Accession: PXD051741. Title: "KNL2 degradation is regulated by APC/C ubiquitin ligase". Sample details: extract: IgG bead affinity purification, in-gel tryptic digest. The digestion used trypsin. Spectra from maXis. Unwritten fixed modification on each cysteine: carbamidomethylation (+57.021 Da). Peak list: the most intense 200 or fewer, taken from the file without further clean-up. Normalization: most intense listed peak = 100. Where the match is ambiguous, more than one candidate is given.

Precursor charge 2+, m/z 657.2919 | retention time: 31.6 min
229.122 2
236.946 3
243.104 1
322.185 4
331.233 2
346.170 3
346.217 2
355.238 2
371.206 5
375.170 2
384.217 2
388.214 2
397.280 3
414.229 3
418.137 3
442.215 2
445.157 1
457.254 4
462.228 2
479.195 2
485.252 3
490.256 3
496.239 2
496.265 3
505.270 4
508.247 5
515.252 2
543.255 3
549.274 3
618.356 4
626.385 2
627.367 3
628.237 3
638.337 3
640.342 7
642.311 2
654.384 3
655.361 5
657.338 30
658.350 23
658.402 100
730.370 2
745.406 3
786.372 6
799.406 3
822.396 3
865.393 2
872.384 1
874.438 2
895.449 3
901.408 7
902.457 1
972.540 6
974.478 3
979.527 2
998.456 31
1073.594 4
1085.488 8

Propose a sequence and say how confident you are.
NNSPDETAYFR (near certain)

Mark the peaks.
322.185 y2+, 485.252 y3+, 543.255 y9++, 786.372 y6+, 901.408 y7+, 998.456 y8+, 1085.488 y9+

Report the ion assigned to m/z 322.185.
You are looking at y2+ at m/z 322.185, which corresponds to the last 2 residues (FR), charge 1+.

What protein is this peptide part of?
Protein transport protein SEC23 F (SEC23F, Q8VXX0), residues 604 to 614 (shared; other genes: 4).